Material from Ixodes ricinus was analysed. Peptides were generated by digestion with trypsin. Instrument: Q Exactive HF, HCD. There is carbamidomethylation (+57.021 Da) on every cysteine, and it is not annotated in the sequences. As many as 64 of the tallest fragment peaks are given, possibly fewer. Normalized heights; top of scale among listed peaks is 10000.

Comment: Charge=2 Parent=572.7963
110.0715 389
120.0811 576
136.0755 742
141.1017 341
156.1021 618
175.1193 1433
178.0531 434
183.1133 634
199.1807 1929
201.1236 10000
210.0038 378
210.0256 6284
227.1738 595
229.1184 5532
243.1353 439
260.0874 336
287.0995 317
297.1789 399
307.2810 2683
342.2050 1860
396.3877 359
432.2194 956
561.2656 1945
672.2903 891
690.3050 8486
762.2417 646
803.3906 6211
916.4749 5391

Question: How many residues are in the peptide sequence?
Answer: Its length is 9 residues.

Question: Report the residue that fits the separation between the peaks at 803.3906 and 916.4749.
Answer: Taking the difference yields 113.0843, in agreement with leucine or isoleucine (L/I), residue mass 113.0841.

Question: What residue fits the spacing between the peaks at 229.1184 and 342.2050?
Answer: The gap equals 113.0866 and corresponds to leucine or isoleucine (L/I), which has a residue mass of 113.0841.

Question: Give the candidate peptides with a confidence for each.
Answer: DILIEEQER, probability 0.99

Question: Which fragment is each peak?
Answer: 175.12 (y1), 199.18 (int(IL-28)), 201.12 (a2), 227.17 (int(IL)), 229.12 (b2), 243.14 (int(IE)), 342.21 (b3), 432.22 (y3), 561.27 (y4), 672.29 (y5-18), 690.31 (y5), 803.39 (y6), 916.47 (y7)